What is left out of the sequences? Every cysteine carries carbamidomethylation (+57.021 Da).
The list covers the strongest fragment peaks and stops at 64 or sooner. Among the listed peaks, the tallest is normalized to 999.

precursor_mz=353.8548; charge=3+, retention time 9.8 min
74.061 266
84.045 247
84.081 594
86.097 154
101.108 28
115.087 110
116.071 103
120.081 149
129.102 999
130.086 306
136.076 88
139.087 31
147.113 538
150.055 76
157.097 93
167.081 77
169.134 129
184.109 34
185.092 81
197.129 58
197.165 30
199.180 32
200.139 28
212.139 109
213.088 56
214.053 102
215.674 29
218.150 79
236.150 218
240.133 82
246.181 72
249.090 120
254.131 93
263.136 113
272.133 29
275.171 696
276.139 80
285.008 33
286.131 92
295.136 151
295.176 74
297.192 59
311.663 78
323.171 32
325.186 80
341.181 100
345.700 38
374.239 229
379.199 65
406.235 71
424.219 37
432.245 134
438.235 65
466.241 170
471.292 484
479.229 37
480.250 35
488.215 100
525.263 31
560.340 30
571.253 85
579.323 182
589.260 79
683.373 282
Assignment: TM[+15.9949]KPDPVGAK 99%
Modified residues: oxidation on M2; Formula: C45H78N12O15S; Theoretical neutral mass: 1058.5430 Da; Intensity explained: 69%; Bonds covered: 7 of 9; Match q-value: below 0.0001; Neutral mass: 1058.543 Da
Identified fragments: 147.113 -> y1; 74.061 -> y1(2+); 218.150 -> y2; 275.171 -> y3; 374.239 -> y4; 471.292 -> y5; 236.150 -> y5(2+); 683.373 -> y7; 406.235 -> y8(2+); 249.090 -> b2; 589.260 -> b5; 295.136 -> b5(2+); 129.102 -> y1-H2O; 130.086 -> y1-NH3; 200.139 -> y2-H2O; 185.092 -> b2-CH4SO; 525.263 -> b5-CH4SO; 571.253 -> b5-H2O; 286.131 -> b5-H2O(2+); 157.097 -> int VG; 169.134 -> int PV-CO; 197.129 -> int PV; 213.088 -> int PD; 276.139 -> int M[+15.9949]K; 325.186 -> int PVGA; 341.181 -> int KPD; 438.235 -> int KPDP; 488.215 -> int M[+15.9949]KPD; 84.081 -> immonium K-NH3; 101.108 -> immonium K

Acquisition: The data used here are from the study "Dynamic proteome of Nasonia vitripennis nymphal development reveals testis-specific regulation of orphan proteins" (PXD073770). The origin of the sample is Nasonia vitripennis. Proteolytic enzyme: trypsin. MS used: Q Exactive HF.